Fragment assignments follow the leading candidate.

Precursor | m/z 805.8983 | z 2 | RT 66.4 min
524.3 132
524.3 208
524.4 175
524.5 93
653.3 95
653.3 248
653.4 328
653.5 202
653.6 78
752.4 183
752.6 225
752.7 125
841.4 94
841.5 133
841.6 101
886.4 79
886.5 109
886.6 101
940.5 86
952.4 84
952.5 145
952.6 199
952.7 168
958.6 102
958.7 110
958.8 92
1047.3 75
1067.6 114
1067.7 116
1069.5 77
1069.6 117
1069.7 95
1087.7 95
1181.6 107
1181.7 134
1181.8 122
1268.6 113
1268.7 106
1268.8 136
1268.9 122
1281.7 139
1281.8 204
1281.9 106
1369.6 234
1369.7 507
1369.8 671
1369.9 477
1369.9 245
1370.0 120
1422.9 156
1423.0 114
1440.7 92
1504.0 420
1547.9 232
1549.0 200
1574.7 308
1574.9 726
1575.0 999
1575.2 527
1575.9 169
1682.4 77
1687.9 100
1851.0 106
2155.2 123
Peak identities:
- 1369.8: y12
- 653.4: y5
- 752.6: y6
- 524.3: y4
- 952.6: y8
- 1422.9: y13-H2O
- 1268.8: y11
- 1181.7: y10
- 841.5: b8-H2O
- 1069.6: b10-H2O
- 1067.7: y9
- 958.7: b9
- 1087.7: b10
- 1440.7: y13
- 940.5: b9-H2O
Leading candidate: [+57.0215]-IATSNDSLVEFTEK [tentative, 40%]
Precursor neutral mass: 1609.782 Da

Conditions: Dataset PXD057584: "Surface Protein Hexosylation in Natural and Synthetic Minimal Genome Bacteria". The study's record names Mycoplasmoides genitalium G37 and Mycoplasma mycoides subsp. capri str. GM12. Proteins were cut into peptides with trypsin. Mass spectrometer used: LTQ Orbitrap Velos Pro. Expect fragment mass errors of up to 0.5 m/z.